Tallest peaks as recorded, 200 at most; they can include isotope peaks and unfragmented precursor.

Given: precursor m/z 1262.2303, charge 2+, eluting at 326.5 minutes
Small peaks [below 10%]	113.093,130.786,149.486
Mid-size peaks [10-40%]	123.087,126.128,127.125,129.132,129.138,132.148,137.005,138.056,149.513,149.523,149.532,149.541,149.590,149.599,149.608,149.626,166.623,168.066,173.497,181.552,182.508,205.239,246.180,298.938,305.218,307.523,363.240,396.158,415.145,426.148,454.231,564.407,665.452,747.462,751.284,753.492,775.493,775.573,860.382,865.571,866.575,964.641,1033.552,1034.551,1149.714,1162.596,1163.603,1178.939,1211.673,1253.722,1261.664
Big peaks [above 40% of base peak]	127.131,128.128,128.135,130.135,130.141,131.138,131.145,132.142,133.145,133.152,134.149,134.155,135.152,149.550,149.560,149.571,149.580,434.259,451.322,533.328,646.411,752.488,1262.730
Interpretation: (+304.21)-EVLTGNDEVIGQVLSTLK(+304.21) [0.99]
Modifications: a TMTpro tag on the N-terminus and a TMTpro tag on K18 | Molecular formula: C99[13C]14H193N23[15N]4O36 | Monoisotopic mass: 2522.4453 Da | Error: +0.3 ppm | Matched intensity: 63% | Bonds covered: 13 of 17 | Protein: V-type proton ATPase subunit S1 (Atp6ap1, Q9R1Q9) | Protein positions: 188-205 | Species: Mus musculus
Peak labels:
126.128,tag reporter
127.125,tag reporter
127.131,tag reporter
128.128,tag reporter
128.135,tag reporter
129.132,tag reporter
129.138,tag reporter
130.135,tag reporter
130.141,tag reporter
131.138,tag reporter
131.145,tag reporter
132.142,tag reporter
132.148,tag reporter
133.145,tag reporter
133.152,tag reporter
134.149,tag reporter
134.155,tag reporter
135.152,tag reporter
305.218,intact tag
434.259,b1
451.322,y1
533.328,b2
564.407,y2
646.411,b3
665.452,y3
747.462,b4
752.488,y4
753.492,y4+i
865.571,y5
866.575,y5+i
964.641,y6
1033.552,b7
1149.714,y8
1162.596,b8
1163.603,b8+i
1253.722,precursor-NH3^2

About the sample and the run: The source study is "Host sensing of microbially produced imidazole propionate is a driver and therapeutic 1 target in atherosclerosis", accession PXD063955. The sample is from Mus musculus. The sample was digested using trypsin. Measured on Orbitrap Fusion (HCD).